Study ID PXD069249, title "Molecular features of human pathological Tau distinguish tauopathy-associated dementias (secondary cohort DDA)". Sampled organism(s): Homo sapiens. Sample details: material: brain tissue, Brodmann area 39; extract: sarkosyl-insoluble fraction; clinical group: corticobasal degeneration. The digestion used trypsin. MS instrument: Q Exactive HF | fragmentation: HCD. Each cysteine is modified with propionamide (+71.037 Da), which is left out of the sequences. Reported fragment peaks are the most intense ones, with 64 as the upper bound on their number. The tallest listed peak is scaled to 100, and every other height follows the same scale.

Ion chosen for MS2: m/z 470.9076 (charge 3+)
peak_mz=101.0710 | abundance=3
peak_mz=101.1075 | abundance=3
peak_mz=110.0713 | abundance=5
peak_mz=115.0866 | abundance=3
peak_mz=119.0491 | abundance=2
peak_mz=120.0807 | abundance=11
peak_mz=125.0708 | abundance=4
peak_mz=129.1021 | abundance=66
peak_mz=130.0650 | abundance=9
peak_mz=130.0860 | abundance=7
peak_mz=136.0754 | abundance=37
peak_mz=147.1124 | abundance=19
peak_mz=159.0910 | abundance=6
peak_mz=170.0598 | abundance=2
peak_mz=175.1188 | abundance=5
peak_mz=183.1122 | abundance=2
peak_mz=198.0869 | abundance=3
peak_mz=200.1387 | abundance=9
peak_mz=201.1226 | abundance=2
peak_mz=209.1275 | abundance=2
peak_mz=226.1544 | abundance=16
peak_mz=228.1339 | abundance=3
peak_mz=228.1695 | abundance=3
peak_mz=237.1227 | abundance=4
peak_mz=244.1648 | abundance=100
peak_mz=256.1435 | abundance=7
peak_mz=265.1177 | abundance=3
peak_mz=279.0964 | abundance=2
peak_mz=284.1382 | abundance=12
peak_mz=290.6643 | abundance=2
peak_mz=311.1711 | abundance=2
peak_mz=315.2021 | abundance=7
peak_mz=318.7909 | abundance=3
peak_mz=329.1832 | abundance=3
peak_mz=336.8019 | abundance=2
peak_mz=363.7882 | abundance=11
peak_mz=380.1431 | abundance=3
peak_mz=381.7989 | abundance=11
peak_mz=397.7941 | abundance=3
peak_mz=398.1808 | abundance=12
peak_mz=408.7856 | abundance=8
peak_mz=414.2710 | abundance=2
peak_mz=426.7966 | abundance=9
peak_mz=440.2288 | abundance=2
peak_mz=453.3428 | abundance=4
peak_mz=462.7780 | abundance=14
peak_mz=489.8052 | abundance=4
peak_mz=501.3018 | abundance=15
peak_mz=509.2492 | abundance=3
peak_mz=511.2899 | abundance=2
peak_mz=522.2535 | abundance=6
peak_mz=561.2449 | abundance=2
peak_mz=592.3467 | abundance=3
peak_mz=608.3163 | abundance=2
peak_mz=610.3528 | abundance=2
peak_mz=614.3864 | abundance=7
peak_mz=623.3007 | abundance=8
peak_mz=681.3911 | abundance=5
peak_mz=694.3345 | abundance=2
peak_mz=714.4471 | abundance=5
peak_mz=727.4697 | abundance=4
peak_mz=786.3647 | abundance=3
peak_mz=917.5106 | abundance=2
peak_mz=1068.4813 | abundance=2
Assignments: y1 +K (147.1124), y2 +P (244.1648), y4 +YD (522.2535), y5 +T (623.3007), y6 +Y (786.3647), b2 +VK (228.1695), y1-H2O (129.1021), y1-NH3 (130.0860), y2-H2O (226.1544), y8-H2O (1068.4813), b5-NH3 (608.3163), internal TYD (380.1431), internal PWN (398.1808), internal PWNY (561.2449), imm K (101.1075), imm Y (136.0754), imm W (159.0910)
Peptide: VKPWNYTYDPK
Probability correct: 0.99
Calculated mass: 1409.6980 Da; Intensity explained: 56%; From protein: Glycogenin-1 (GYG1, P46976); Location: 217-227; Order not shown by the fragments: V1-K2, P3-N5, Y8-D9
Likely interfering peptide: QSLLSVAPK, 2+, precursor 471.78. Ions: y3 (315.2021), b3 (329.1832), y4 (414.2710), y5 (501.3018), y6 (614.3864), y7 (727.4697)